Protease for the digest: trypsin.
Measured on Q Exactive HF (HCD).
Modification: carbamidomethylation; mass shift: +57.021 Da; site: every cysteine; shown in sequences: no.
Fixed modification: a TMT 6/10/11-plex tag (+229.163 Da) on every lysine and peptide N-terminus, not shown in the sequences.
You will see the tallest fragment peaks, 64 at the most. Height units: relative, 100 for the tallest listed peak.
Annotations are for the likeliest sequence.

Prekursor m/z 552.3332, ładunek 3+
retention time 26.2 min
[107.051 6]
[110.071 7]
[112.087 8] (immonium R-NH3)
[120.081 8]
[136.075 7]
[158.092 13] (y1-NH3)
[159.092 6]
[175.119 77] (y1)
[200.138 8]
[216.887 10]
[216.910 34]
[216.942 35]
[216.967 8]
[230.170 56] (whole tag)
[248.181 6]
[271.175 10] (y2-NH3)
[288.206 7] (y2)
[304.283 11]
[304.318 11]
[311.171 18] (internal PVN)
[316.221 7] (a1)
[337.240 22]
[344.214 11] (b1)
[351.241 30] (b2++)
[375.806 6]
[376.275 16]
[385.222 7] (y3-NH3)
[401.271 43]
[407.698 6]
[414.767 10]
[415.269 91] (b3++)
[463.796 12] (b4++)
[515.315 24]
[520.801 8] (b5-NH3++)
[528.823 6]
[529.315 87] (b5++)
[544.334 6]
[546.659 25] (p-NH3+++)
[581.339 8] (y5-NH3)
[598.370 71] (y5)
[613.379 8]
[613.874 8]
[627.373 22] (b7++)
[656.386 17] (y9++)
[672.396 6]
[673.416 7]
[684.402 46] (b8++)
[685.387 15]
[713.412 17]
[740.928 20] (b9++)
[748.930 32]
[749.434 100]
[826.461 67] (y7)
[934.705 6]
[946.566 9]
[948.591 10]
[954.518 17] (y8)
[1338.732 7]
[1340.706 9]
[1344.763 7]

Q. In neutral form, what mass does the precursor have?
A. 1653.978 Da, which is the difference m/z − 1.00728 multiplied by 3.

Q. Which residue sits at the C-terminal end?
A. Residue: arginine (R).

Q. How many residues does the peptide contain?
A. 10 residues long.

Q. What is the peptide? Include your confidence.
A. NKQPMPVNIR 0.99

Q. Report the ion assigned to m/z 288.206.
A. Peak m/z 288.206 -> y2: the last 2 residues (IR), charge 1+.

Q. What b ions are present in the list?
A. b1, b2, b3, b4, b5, b7, b8 and b9.

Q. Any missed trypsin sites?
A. The chain stayed uncut after K2, which makes 1.

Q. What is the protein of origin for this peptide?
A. Chromatin target of PRMT1-like 1 (Chtopl1, M0RDD7), residues 29 to 38.